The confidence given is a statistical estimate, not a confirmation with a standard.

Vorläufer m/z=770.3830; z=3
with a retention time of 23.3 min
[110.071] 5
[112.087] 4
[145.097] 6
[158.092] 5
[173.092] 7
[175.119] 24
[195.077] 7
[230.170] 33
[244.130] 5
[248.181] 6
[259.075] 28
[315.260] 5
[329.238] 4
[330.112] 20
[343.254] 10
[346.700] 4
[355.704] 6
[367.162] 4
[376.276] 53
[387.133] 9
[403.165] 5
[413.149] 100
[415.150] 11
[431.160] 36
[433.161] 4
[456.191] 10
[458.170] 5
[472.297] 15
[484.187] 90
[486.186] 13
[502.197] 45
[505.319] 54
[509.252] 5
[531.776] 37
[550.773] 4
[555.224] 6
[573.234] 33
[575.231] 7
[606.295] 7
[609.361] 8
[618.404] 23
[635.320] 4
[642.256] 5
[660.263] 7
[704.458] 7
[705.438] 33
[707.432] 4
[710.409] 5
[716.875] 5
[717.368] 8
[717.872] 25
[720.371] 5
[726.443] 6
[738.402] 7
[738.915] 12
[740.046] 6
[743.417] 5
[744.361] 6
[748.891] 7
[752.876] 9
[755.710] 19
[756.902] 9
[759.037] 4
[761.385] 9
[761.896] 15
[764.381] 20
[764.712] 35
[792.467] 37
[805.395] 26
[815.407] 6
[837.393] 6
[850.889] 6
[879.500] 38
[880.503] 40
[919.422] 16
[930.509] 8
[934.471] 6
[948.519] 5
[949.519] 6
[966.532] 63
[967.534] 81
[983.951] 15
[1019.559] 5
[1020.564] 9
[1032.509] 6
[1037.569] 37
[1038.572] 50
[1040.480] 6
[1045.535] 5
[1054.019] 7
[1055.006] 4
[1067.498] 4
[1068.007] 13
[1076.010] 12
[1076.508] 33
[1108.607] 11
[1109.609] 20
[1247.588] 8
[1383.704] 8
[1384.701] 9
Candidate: [TMT6plex]-LEHTFC[Carbamidomethyl]TETRPYNQGAR - very high
Formula: C96[13C]4H154N29[15N]O31S
Residues the ladder does not order: F5-C6, T7-E8, T9-R10, P11-G15
Peaks accounted for:
531.78	y9(2+)
764.71	precursor-NH3(3+)
230.17	whole tag
805.40	y7
175.12	y1
764.38	precursor-H2O(3+)
919.42	y15(2+)
983.95	y16(2+)
472.30	b2
1068.01	b16(2+)
343.25	b1
752.88	b10(2+)
609.36	b3
1247.59	b8
850.89	y14(2+)
744.36	b10-NH3(2+)
1032.51	b15(2+)
355.70	b4(2+)
158.09	y1-NH3
509.25	b6(2+)
110.07	Imm-H
1045.54	y9-NH3
710.41	b4
315.26	a1
550.77	b7-H2O(2+)
112.09	Imm-R-NH3
346.70	b4-H2O(2+)

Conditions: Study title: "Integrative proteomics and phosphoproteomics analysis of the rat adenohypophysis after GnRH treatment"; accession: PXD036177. The sample comes from Rattus norvegicus. Experimental condition: material: adenohypophysis; multiplexed conditions: negative control and GnRH (gonadorelin) treated. Peptides were produced with trypsin as the protease. Acquired on Q Exactive HF with HCD.